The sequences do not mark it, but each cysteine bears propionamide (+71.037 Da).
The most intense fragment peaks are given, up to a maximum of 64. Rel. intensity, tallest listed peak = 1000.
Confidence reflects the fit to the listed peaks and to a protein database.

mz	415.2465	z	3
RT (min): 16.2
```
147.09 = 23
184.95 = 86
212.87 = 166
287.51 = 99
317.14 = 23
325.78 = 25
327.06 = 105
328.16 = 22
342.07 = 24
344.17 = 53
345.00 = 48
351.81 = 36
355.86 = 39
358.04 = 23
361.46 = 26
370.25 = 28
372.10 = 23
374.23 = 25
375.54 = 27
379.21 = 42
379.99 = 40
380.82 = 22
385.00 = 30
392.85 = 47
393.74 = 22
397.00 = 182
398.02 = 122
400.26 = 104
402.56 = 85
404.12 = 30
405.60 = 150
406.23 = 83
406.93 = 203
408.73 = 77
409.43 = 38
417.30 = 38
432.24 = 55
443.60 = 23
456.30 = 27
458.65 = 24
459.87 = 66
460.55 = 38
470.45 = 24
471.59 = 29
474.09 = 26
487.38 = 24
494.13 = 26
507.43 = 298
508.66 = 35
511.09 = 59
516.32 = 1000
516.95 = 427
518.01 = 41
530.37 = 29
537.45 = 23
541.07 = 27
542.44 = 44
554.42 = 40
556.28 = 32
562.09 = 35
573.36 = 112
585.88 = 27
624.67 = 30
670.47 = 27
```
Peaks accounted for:
mz,ion
516.32,y4
507.43,y9-H2O^2
212.87,b2
573.36,y5
327.06,b6-H2O^2
287.51,y5^2
402.56,y7^2
147.09,y1
Suggested sequence: VLIDDDGKIKK (confidence 98%)
Modifications: none
Calculated monoisotopic mass: 1242.7184 Da
Mass error: -0.5 ppm
Intensity explained: 39%
Bonds covered: 5 of 10
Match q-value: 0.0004
Order not fixed by the main ion series: V1-L2, I3-D4, K8-K10

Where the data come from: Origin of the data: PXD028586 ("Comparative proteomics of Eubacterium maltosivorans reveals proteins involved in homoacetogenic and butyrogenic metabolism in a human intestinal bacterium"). Sample source (organism): Eubacterium maltosivorans. Eubacterium maltosivorans, a human intestinal acetogen, was grown on lactate plus acetate, on H2/CO2, or on glucose to find proteins involved in lactate use and in the Wood-Ljungdahl pathway. Cell proteomes from each growth condition (three biological replicates each) were compared. Sample details: material: cells; time: late exponential phase. Protein digestion was performed with trypsin. Acquired on LTQ Orbitrap with CID. MS2 resolution: low (0.5 m/z tolerance).